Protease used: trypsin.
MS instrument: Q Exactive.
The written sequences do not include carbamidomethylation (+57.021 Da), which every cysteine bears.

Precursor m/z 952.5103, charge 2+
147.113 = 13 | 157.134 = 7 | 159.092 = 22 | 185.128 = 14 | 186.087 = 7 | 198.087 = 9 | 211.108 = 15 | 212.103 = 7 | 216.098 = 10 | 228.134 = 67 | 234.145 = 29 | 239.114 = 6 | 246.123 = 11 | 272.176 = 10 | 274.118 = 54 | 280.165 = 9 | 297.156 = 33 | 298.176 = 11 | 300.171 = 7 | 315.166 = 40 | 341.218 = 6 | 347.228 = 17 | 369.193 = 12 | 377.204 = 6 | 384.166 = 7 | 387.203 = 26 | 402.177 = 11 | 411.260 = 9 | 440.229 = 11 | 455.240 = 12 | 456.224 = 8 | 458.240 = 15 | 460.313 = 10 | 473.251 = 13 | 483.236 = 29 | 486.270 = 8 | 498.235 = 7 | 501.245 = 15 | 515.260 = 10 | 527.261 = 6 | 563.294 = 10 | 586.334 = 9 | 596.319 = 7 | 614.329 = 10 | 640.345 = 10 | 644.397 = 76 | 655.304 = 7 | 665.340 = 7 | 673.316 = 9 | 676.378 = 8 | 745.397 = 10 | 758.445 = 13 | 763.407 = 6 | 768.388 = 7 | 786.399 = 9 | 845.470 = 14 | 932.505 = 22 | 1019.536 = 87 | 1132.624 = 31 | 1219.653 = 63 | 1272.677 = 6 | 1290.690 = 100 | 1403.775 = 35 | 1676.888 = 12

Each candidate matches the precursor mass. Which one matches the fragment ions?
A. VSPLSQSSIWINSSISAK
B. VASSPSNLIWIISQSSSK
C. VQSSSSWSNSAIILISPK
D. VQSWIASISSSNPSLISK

It's D: VQSWIASISSSNPSLISK.

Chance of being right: 99%
Matched peaks: 147.11 = y1, 157.13 = IA-CO internal, 159.09 = immonium W, 185.13 = IA internal, 198.09 = QS-H2O internal, 211.11 = b2-NH3, 212.10 = NP internal, 216.10 = QS internal, 228.13 = b2, 234.15 = y2, 246.12 = SW-CO internal, 272.18 = WI-CO internal, 274.12 = SW internal, 280.17 = PSL-H2O internal, 297.16 = b3-H2O, 298.18 = PSL internal, 300.17 = WI internal, 315.17 = b3, 347.23 = y3, 369.19 = SWI-H2O internal, 384.17 = QSW-H2O internal, 387.20 = SWI internal, 402.18 = QSW internal, 411.26 = PSLI internal, 458.24 = y9-NH3++, 460.31 = y4, 473.25 = a4, 483.24 = b4-H2O, 501.25 = b4, 515.26 = QSWI internal, 586.33 = a5, 596.32 = b5-H2O, 614.33 = b5, 644.40 = y6, 758.45 = y7, 845.47 = y8, 932.51 = y9, 1019.54 = y10, 1132.62 = y11, 1219.65 = y12, 1272.68 = y13-H2O, 1290.69 = y13, 1403.78 = y14, 1676.89 = y16